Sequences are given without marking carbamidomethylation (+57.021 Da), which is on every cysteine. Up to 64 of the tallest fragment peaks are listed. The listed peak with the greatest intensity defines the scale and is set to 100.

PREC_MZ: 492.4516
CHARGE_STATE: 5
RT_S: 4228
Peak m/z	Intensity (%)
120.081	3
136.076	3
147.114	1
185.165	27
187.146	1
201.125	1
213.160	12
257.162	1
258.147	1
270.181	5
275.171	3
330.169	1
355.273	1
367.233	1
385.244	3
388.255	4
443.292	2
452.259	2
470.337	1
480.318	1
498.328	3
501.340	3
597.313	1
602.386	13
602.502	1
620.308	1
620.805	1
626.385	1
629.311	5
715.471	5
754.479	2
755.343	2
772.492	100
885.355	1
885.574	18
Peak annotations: y11 2+ at 629.31, imm F at 120.08, imm Y at 136.08, y4 at 452.26, y11-NH3 2+ at 620.81, a2 at 187.15, b3 at 330.17, y11-CH4SO 2+ at 597.31, y11-H2O 2+ at 620.31, y1 at 147.11
What it could be:
1. LTDFLSFYTLPSTVM(+15.99)HHPAHK [tentative]
Probably mixed in: VLGLTLLQK, 2+, precursor 492.83. Ions: b2 at 213.16, b3 at 270.18, y2 at 275.17, y3 at 388.26, y4 at 501.34, y5 at 602.39, y6 at 715.47, y7 at 772.49, y8 at 885.57

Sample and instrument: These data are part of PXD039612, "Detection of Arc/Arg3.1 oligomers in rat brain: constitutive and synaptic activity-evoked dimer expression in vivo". Material from Rattus norvegicus was analysed. The protease used was trypsin. Spectra from Orbitrap Exploris 480, fragmentation method HCD.